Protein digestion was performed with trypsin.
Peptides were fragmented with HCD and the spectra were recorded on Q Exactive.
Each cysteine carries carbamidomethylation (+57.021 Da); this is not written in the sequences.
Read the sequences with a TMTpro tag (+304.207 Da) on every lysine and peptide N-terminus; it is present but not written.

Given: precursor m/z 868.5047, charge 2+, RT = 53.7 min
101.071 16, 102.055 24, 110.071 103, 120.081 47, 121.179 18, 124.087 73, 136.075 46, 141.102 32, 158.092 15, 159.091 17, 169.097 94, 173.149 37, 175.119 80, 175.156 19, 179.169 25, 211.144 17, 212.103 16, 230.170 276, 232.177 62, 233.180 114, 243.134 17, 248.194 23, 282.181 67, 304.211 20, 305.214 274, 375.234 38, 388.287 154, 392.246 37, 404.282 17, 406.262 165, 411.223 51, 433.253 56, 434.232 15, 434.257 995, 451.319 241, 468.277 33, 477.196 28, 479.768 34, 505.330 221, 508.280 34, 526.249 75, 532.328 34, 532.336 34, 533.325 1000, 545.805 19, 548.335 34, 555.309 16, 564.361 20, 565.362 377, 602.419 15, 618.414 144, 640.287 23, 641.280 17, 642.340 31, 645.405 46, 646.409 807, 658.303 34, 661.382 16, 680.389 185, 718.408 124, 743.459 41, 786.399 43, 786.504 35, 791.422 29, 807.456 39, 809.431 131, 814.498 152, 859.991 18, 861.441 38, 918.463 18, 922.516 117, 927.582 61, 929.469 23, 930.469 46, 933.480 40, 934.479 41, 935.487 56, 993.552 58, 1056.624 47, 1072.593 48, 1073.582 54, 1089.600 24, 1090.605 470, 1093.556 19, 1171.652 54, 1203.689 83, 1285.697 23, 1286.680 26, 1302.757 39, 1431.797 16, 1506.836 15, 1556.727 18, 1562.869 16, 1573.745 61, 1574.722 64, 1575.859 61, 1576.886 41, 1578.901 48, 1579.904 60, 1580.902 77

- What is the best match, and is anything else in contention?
  EVLPALEN[Deamidated]NK - 0.99

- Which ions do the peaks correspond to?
  b2 = 533.325, b1 = 434.257, b3 = 646.409, y7 = 1090.605, y2 = 565.362, intact tag = 305.214, y1 = 451.319, a2 = 505.330, y3 = 680.389, a1 = 406.262, b5 = 814.498, a3 = 618.414, y4 = 809.431, y5 = 922.516, internal-PA = 169.097, y8 = 1203.689, internal-PALEN[Deamidated] = 526.249, internal-LPA = 282.181, b6 = 927.582, y6 = 993.552, y7-NH3 = 1073.582, b8 = 1171.652, internal-PALE = 411.223, y7-H2O = 1072.593, b7 = 1056.624, b4 = 743.459, y9 = 1302.757, a5 = 786.504, y2-NH3 = 548.335, internal-PA-CO = 141.102, y4-H2O = 791.422, E immonium = 102.055, b9 = 1285.697, y7++ = 545.805, parent-NH3++ = 859.991, internal-LE = 243.134, internal-LP = 211.144

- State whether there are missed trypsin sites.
  Missed sites: 0.

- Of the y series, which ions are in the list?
  y1, y2, y3, y4, y5, y6, y7, y8 and y9.